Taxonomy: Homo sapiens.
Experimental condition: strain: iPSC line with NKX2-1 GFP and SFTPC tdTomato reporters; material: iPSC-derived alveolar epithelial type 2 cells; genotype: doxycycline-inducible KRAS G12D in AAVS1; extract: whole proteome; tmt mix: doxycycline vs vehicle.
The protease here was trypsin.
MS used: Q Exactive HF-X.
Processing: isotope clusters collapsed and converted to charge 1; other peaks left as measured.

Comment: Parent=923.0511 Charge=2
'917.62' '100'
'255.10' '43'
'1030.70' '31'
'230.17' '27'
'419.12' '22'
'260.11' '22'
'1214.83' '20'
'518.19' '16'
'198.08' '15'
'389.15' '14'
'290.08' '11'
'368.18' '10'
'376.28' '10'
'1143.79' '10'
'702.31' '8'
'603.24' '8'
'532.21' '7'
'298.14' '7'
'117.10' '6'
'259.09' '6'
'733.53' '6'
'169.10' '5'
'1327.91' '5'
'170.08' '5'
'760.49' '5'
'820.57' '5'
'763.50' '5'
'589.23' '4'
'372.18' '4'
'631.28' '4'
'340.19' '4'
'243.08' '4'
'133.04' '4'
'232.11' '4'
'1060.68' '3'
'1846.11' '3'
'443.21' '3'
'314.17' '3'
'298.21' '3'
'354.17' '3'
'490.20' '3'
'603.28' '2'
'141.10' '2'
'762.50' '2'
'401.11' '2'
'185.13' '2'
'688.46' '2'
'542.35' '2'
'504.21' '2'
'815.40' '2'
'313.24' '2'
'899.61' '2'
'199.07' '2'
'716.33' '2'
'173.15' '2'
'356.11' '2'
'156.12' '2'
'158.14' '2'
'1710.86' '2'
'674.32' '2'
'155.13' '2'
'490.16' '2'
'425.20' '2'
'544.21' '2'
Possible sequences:
1. VC(+57.02)EEIAIIPSK(+229.16)K(+229.16) | near certain
Modified residues: carbamidomethylation on C2, a TMT 6/10/11-plex tag on K11 and a TMT 6/10/11-plex tag on K12; Monoisotopic mass: 1844.0847 Da; Matched intensity: 70%; Backbone bonds with an ion: 10 of 11; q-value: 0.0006; Protein: Small ribosomal subunit protein eS17 (RPS17, P08708); Location: 34-45; Organism: Homo sapiens; Order not shown by the fragments: V1-C2
Peak assignments: 917.62 = y4 | 1030.70 = y5 | 230.17 = intact tag | 419.12 = int. C(+57.02)EE | 260.11 = b2 | 1214.83 = y7 | 518.19 = b4 | 389.15 = b3 | 290.08 = int. C(+57.02)E | 376.28 = y1 | 1143.79 = y6 | 702.31 = b6 | 532.21 = int. C(+57.02)EEI | 259.09 = int. EE | 733.53 = y2 | 1327.91 = y8 | 820.57 = y3 | 372.18 = int. EEI | 631.28 = b5 | 133.04 = C(cam) immonium | 232.11 = a2 | 443.21 = int. EEIA | 314.17 = int. EIA | 298.21 = int. IAI | 354.17 = int. EEI-H2O | 490.20 = a4 | 603.28 = a5 | 401.11 = int. C(+57.02)EE-H2O | 185.13 = int. IA | 542.35 = int. PSK(+229.16) | 815.40 = b7 | 899.61 = y4-H2O | 674.32 = a6